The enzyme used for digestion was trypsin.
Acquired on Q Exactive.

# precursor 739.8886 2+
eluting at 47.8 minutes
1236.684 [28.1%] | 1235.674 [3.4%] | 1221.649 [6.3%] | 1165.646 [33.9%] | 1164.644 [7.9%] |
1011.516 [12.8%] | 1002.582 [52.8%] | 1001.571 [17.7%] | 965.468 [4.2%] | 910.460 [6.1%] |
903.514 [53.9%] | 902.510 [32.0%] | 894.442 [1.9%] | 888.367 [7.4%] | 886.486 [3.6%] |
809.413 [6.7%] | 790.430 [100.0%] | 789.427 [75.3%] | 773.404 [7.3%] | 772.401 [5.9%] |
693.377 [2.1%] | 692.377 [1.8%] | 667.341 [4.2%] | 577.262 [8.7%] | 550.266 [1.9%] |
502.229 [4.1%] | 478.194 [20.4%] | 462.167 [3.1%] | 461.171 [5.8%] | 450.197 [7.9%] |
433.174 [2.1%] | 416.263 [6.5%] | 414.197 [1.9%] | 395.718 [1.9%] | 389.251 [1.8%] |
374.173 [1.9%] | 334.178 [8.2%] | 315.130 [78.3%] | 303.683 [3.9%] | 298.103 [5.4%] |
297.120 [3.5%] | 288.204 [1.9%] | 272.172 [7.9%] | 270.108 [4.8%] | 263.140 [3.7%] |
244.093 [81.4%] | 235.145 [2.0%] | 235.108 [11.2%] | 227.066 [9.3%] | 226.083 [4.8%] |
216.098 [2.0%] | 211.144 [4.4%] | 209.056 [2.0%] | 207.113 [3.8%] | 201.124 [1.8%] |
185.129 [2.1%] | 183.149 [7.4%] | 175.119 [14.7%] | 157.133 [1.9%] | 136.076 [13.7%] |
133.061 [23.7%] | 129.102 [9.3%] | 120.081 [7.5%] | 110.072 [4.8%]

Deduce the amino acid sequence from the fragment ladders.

Precursor (2+) at m/z 739.8886: neutral mass 1477.763 Da.

y-ion ladder, read starting at the C-terminus, from H2O plus a proton (19.018):
y1 175.119: +156.101 = R
y2 288.204: +113.085 = L/I
y3 416.263: +128.059 = Q
y5 692.377: +276.114 = a mass that would fit E + F
y6 789.427: +97.050 = P
y7 902.510: +113.083 = L/I
y8 1001.571: +99.061 = V
y9 1164.644: +163.073 = Y
y10 1235.674: +71.030 = A
What remains between the final y ion and the whole peptide (MH+)? 243.10 = a mass that would fit D + Q, or E + N, or G + W

b ions read from the N-terminal end; the starting point is a proton (1.007):
b2 244.093: +243.086 = a mass that would fit D + Q, or E + N, or G + W
b3 315.130: +71.037 = A
b4 478.194: +163.064 = Y
b5 577.262: +99.068 = V

Together the steps give [243.086]AYVLP[276.114]QLR, with each open stretch written as its mass. Read L as L or I.

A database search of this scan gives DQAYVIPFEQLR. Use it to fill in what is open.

The gap of 243.086 is DQ, calculated 243.086.
The gap of 276.114 is FE, calculated 276.111.
The peptide's calculated mass is 1477.757 Da.

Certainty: high, 99%
Marked peaks:
175.119,y1
288.204,y2
416.263,y3
692.377,y5
789.427,y6
902.510,y7
1001.571,y8
1164.644,y9
1235.674,y10
244.093,b2
315.130,b3
478.194,b4
577.262,b5
772.401,y6-NH3
226.083,b2-H2O
227.066,b2-NH3
297.120,b3-H2O
298.103,b3-NH3
461.171,b4-NH3
216.098,a2
450.197,a4
183.149,internal IP-CO
207.113,internal AY-CO
211.144,internal IP
235.108,internal AY
235.145,internal YV-CO
263.140,internal YV
334.178,internal AYV
374.173,internal PFE
502.229,internal PFEQ
120.081,imm(F)
136.076,imm(Y)